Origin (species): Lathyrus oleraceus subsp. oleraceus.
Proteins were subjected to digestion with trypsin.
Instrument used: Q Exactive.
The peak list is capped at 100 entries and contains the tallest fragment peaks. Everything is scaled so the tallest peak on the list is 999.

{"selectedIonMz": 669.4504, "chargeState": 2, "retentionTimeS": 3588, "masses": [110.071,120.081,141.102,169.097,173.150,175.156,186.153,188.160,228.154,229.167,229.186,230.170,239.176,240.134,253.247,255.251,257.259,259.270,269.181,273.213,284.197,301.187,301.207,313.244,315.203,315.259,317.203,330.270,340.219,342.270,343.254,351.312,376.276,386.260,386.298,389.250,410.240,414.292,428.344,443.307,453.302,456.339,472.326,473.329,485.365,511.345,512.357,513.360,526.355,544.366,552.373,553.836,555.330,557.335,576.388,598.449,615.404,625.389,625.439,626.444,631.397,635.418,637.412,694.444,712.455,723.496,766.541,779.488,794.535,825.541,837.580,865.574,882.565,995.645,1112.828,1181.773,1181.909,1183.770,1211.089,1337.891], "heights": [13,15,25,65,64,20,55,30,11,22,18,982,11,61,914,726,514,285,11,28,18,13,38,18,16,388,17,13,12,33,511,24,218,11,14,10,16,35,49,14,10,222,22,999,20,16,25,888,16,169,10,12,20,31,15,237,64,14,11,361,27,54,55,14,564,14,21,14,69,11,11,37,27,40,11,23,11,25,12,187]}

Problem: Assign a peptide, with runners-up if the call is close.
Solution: (tmt)-IIGIPAAPK(tmt)
Estimated confidence: 99%

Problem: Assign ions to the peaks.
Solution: y1 (376.28) | y2 (473.33) | y3 (544.37) | y4 (615.40) | y5 (712.46) | y6 (825.54) | y7 (882.57) | y8 (995.65) | b1 (343.25) | b2 (456.34) | b3 (513.36) | b4 (626.44) | b5 (723.50) | b6 (794.54) | b7 (865.57) | y3-H2O (526.36) | a1 (315.26) | a2 (428.34) | a3 (485.37) | a4 (598.45) | a6 (766.54) | a7 (837.58) | precursor (1337.89) | int PA-CO (141.10) | int PA (169.10) | int PAA (240.13) | int IGI (284.20) | intact tag (230.17)

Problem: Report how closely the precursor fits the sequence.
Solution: The error is +1.1 ppm relative to the theoretical m/z of 669.4497.

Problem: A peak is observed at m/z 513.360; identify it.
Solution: For m/z 513.360, the assignment is b3: the first 3 residues (IIG), charge 1+.

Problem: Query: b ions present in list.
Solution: b1, b2, b3, b4, b5, b6 and b7.

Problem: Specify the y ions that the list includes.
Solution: y1, y2, y3, y4, y5, y6, y7 and y8.